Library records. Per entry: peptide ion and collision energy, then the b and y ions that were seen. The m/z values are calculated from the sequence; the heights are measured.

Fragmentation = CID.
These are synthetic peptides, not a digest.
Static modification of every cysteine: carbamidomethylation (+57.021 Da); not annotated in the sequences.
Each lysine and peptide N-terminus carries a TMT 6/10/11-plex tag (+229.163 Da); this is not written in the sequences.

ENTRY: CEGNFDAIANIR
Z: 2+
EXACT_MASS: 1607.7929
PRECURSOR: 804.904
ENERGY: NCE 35
288.2030 : 0.020 = y(2)+
386.7192 : 0.010 = y(7)++
390.2009 : 0.090 = b(1)+
402.2459 : 0.020 = y(3)+
473.2831 : 0.050 = y(4)+
519.2435 : 0.170 = b(2)+
545.7856 : 0.010 = y(10)++
576.2649 : 0.050 = b(3)+
586.3671 : 0.030 = y(5)+
657.4042 : 1.000 = y(6)+
690.3079 : 0.150 = b(4)+
772.4312 : 0.260 = y(7)+
837.3763 : 0.060 = b(5)+
919.4996 : 0.060 = y(8)+
952.4032 : 0.950 = b(6)+
1023.4403 : 0.210 = b(7)+
1033.5425 : 0.050 = y(9)+
1090.5640 : 0.230 = y(10)+
1136.5244 : 0.150 = b(8)+
1207.5615 : 0.090 = b(9)+
1219.6066 : 0.120 = y(11)+
1321.6044 : 0.090 = b(10)+
1434.6885 : 0.070 = b(11)+

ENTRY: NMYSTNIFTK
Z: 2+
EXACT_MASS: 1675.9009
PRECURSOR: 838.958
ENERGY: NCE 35
344.2131 : 0.420 = b(1)+
376.2757 : 0.470 = y(1)+
426.2631 : 0.010 = y(5)++
475.2536 : 0.570 = b(2)+
476.7869 : 0.170 = y(6)++
477.3234 : 0.540 = y(2)+
601.8346 : 0.020 = y(8)++
624.3918 : 1.000 = y(3)+
638.3170 : 0.600 = b(3)+
667.3548 : 0.010 = y(9)++
725.3490 : 0.320 = b(4)+
737.4759 : 0.310 = y(4)+
826.3967 : 0.160 = b(5)+
851.5188 : 0.270 = y(5)+
940.4396 : 0.490 = b(6)+
952.5665 : 0.280 = y(6)+
1039.5985 : 0.740 = y(7)+
1053.5237 : 0.650 = b(7)+
1200.5920 : 0.430 = b(8)+
1202.6619 : 0.660 = y(8)+
1301.6398 : 0.250 = b(9)+
1333.7024 : 0.330 = y(9)+

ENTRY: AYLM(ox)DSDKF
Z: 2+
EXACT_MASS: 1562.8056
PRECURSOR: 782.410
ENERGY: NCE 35
301.2073 : 0.100 = b(1)+
464.2707 : 0.150 = b(2)+
523.3442 : 1.000 = y(2)+
577.3547 : 0.150 = b(3)+
638.3711 : 0.030 = y(3)+
699.8706 : 0.330 = b(8)++
724.3901 : 0.090 = b(4)+
725.4031 : 0.600 = y(4)+
839.4171 : 0.440 = b(5)+
840.4301 : 0.190 = y(5)+
926.4491 : 0.010 = b(6)+
987.4655 : 0.080 = y(6)+
1041.4761 : 0.580 = b(7)+
1100.5496 : 0.070 = y(7)+
1263.6129 : 0.090 = y(8)+

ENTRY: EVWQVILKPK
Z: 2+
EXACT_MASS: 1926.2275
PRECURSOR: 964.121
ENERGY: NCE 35
359.2128 : 0.180 = b(1)+
376.2757 : 0.130 = y(1)+
458.2812 : 0.220 = b(2)+
473.3285 : 1.000 = y(2)+
528.8809 : 0.060 = y(5)++
578.4151 : 0.030 = y(6)++
642.4444 : 0.030 = y(7)++
644.3605 : 0.200 = b(3)+
727.9604 : 0.550 = b(8)++
735.4841 : 0.060 = y(8)++
772.4191 : 0.520 = b(4)+
776.4868 : 0.020 = b(9)++
785.0182 : 0.160 = y(9)++
830.5864 : 0.480 = y(3)+
871.4875 : 0.610 = b(5)+
943.6705 : 0.430 = y(4)+
984.5716 : 0.440 = b(6)+
1056.7545 : 0.470 = y(5)+
1097.6556 : 0.430 = b(7)+
1155.8229 : 0.250 = y(6)+
1283.8815 : 0.160 = y(7)+
1454.9136 : 0.830 = b(8)+
1469.9608 : 0.180 = y(8)+
1569.0293 : 0.070 = y(9)+

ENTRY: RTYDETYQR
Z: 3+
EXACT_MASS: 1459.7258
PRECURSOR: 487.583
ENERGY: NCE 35
175.1190 : 0.110 = y(1)+
193.6393 : 0.020 = b(1)++
244.1631 : 0.030 = b(2)++
303.1775 : 0.070 = y(2)+
325.6948 : 0.040 = b(3)++
383.2083 : 1.000 = b(4)++
386.2713 : 0.320 = b(1)+
406.1827 : 0.040 = y(6)++
447.7296 : 0.240 = b(5)++
466.2408 : 0.310 = y(3)+
498.2534 : 0.110 = b(6)++
567.2885 : 0.230 = y(4)+
579.7851 : 0.130 = b(7)++
643.8144 : 0.320 = b(8)++
650.3823 : 0.030 = b(3)+
696.3311 : 0.450 = y(5)+
765.4092 : 0.010 = b(4)+
811.3581 : 0.040 = y(6)+
974.4214 : 0.010 = y(7)+
995.4995 : 0.010 = b(6)+
1158.5629 : 0.010 = b(7)+